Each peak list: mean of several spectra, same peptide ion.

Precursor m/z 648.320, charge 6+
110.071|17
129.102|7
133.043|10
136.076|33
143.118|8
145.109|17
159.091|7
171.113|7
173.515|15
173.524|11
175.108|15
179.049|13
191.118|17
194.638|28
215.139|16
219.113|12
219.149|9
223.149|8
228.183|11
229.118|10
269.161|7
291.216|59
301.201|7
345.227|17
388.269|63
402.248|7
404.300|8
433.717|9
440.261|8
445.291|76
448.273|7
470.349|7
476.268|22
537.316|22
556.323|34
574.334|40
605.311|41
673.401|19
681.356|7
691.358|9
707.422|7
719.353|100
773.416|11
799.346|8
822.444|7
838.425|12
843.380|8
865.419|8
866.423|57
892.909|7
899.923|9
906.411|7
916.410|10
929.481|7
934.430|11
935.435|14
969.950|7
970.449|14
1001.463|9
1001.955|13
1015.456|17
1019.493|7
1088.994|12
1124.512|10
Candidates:
  [iTRAQ4plex]-TVMENFVAFVDK[iTRAQ4plex]C[Carbamidomethyl]C[Carbamidomethyl]AADDK[iTRAQ4plex]EAC[Carbamidomethyl]FAVEGPK[iTRAQ4plex] [90%]
Chemical formula: C158[13C]12H266N40[15N]4O51S4
Theoretical neutral mass: 3883.8740 Da
Assigned peaks:
110.071|17 "unknown"
129.102|7 "unknown"
133.043|10 "immonium C(cam)"
136.076|33 "unknown"
143.118|8 "internal VA-CO"
145.109|17 "whole tag"
159.091|7 "unknown"
171.113|7 "internal VA"
173.515|15 "unknown"
173.524|11 "unknown"
175.108|15 "unknown"
179.049|13 "unknown"
191.118|17 "internal AF-CO"
194.638|28 "y2++"
215.139|16 "unknown"
219.113|12 "internal AF"
219.149|9 "unknown"
223.149|8 "y3++"
228.183|11 "unknown"
229.118|10 "internal VE"
269.161|7 "unknown"
291.216|59 "y1"
301.201|7 "unknown"
345.227|17 "b2"
388.269|63 "y2"
402.248|7 "internal K[iTRAQ4plex]E"
404.300|8 "unknown"
433.717|9 "unknown"
440.261|8 "unknown"
445.291|76 "y3"
448.273|7 "a3"
470.349|7 "unknown"
476.268|22 "b3"
537.316|22 "unknown"
556.323|34 "y4-H2O"
574.334|40 "y4"
605.311|41 "b4"
673.401|19 "y5"
681.356|7 "unknown"
691.358|9 "a5"
707.422|7 "unknown"
719.353|100 "b5"
773.416|11 "unknown"
799.346|8 "unknown"
822.444|7 "unknown"
838.425|12 "a6"
843.380|8 "unknown"
865.419|8 "unknown"
866.423|57 "b6"
892.909|7 "unknown"
899.923|9 "unknown"
906.411|7 "unknown"
916.410|10 "unknown"
929.481|7 "unknown"
934.430|11 "unknown"
935.435|14 "unknown"
969.950|7 "unknown"
970.449|14 "unknown"
1001.463|9 "unknown"
1001.955|13 "unknown"
1015.456|17 "unknown"
1019.493|7 "b8-NH3"
1088.994|12 "unknown"
1124.512|10 "unknown"

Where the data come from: The material is from Plasmodium falciparum. Note that fragmentation was by HCD.